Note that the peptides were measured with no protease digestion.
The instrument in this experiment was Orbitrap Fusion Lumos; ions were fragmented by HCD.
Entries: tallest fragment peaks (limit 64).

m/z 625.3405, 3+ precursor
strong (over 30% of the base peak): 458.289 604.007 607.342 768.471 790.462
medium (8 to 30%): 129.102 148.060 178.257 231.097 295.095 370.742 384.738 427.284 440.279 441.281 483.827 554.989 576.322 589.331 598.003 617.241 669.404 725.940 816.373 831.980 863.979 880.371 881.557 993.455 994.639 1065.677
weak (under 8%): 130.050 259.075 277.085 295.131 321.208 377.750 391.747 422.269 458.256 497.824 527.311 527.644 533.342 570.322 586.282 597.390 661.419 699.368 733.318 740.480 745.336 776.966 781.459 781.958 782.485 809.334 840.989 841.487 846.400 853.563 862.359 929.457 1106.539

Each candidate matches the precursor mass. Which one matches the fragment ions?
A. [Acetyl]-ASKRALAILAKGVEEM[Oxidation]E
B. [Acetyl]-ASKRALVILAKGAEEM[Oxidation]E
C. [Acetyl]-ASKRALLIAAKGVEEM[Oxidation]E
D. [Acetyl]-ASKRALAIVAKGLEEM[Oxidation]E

Answer: B
How many b and y ions match? 7 for A, 20 for B, 9 for C and 7 for D.

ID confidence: 0.99
Fragment assignments: 130.050 is y1-H2O+, 148.060 is y1+, 231.097 is y2-CH4SO+, 277.085 is y2-H2O+, 295.095 is y2+, 384.738 is b7++, 441.281 is b8++, 497.824 is b9++, 533.342 is b10++, 597.390 is b11++, 604.007 is prec-CH4SO+++, 617.241 is y6-CH4SO+, 661.419 is b13++, 669.404 is b6+, 725.940 is b14++, 740.480 is a7+, 745.336 is y7-CH4SO+, 768.471 is b7+, 781.459 is b15-H2O++, 781.958 is b15-H2O++ M+1, 790.462 is b15++, 809.334 is y7+, 816.373 is y8-CH4SO+, 853.563 is a8+, 862.359 is y8-H2O+, 863.979 is b16++, 880.371 is y8+, 881.557 is b8+, 929.457 is y9-CH4SO+, 993.455 is y9+, 994.639 is b9+, 1065.677 is b10+, 1106.539 is y10+